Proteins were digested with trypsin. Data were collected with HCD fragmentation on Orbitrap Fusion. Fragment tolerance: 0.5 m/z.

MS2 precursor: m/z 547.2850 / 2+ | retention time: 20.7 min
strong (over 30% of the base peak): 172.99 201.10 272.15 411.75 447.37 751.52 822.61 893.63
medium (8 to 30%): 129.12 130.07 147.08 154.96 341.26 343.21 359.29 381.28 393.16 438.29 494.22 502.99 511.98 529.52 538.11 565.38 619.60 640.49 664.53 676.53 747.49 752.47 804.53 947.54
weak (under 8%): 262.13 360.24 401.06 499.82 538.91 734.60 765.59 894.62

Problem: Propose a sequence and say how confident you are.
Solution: AEAASVRFDK
Estimated probability: 99%

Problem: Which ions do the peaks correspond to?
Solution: 201.10 b2, 447.37 y8 2+, 272.15 b3, 893.63 y8, 751.52 y6, 172.99 a2, 822.61 y7, 411.75 y7 2+, 511.98 y9 2+, 502.99 y9-H2O 2+, 529.52 b6, 565.38 y4, 947.54 b9, 130.07 y1-NH3, 664.53 y5, 147.08 y1, 129.12 y1-H2O, 804.53 y7-H2O or a8, 343.21 b4, 752.47 y6 13C, 894.62 y8 13C, 734.60 y6-NH3, 262.13 y2